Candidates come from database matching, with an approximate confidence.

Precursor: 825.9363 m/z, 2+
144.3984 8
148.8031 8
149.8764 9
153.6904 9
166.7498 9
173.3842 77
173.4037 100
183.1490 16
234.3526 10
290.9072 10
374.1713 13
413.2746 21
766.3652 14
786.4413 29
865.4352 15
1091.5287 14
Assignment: VAIYMGMVPEFPIAL
Est. probability: 0.90
Other contenders: none
Modified residues: none
Chemical formula: C79H123N15O19S2
Calculated monoisotopic mass: 1649.8561 Da
Error: +1.2 ppm
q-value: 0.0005
Source protein: Acetate--CoA ligase (acsA2, A0A0D8FRT3)
Organism: Ferrimicrobium acidiphilum
Observed mass: 1649.858 Da
Order not shown by the fragments: V1-M7, P9-E10, P12-L15
Peak labels:
413.2746: y4
786.4413: y7
766.3652: b7
865.4352: b8
1091.5287: b10
374.1713: int. PEF

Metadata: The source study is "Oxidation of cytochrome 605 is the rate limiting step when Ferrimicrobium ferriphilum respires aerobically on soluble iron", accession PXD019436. Biological source: Ferrimicrobium acidiphilum DSM 19497. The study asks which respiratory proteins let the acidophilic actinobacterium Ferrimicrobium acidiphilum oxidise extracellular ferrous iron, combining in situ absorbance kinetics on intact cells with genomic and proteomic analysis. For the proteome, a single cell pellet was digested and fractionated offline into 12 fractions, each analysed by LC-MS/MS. The sample: run type: fraction series; strain: DSM 19497; material: cells; fraction: basic reverse phase fraction 05. Proteins were proteolysed with trypsin. Instrument: Orbitrap Fusion, HCD.